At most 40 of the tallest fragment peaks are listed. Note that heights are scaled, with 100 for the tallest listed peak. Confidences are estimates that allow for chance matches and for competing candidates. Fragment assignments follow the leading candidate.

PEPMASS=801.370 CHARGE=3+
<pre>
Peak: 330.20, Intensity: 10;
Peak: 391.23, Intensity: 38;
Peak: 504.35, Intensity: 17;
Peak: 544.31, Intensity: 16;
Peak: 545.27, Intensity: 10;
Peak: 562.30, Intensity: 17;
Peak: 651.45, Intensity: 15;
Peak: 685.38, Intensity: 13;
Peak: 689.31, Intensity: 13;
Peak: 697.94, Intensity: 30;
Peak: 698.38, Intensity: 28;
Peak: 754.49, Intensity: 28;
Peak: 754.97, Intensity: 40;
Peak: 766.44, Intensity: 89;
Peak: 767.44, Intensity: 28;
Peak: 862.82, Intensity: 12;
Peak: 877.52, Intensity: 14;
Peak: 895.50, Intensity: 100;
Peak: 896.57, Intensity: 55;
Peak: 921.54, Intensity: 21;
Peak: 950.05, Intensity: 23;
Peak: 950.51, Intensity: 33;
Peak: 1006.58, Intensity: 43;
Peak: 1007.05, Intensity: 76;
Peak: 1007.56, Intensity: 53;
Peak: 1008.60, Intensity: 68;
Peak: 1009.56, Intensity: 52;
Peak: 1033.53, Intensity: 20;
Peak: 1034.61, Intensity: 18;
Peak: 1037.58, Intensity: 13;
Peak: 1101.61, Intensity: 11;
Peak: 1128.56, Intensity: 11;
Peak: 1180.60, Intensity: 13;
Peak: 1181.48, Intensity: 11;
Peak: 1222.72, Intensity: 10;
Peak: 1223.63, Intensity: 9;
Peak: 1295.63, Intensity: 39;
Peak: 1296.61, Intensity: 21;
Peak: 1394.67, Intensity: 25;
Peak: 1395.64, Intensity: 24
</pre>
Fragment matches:
- 895.50: y7
- 766.44: y6
- 1008.60: y8
- 896.57: y7 isotope
- 1009.56: y8 isotope
- 1006.58: b17++
- 1295.63: b11
- 391.23: y3
- 697.94: b12++
- 754.49: b13++
- 767.44: y6 isotope
- 1394.67: b12
- 1395.64: b12 isotope
- 950.05: b16++
- 1296.61: b11 isotope
- 1033.53: b9
- 504.35: y4
- 562.30: b5
- 544.31: b5-H2O
- 651.45: y5
- 877.52: y7-H2O
- 685.38: y11++
- 1180.60: b10
- 1101.61: y18++
- 1128.56: b19++
- 1181.48: b10 isotope
- 330.20: b3
- 1222.72: y10
- 1223.63: y10 isotope
Proposed peptide: SLETMDENLFDVIEDFIDEK [0.99]
Modified residues: none
Theoretical neutral mass: 2401.0883 Da
Intensity explained: 73%
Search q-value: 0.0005
Taxon: Acidithiobacillus caldus
Precursor neutral mass: 2401.088 Da
Order not fixed by the main ion series: S1-L2, T4-M5, D6-L9, D18-E19

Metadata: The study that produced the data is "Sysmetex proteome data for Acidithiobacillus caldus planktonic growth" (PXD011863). The biological material was derived from Acidithiobacillus caldus. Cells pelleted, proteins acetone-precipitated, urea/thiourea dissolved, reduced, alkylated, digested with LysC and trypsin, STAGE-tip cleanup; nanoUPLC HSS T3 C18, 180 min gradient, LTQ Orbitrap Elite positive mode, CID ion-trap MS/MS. Sample details: material: planktonic cells. Proteolysis was carried out with trypsin. Measured on LTQ Orbitrap Elite. Fragment tolerance: 0.5 m/z.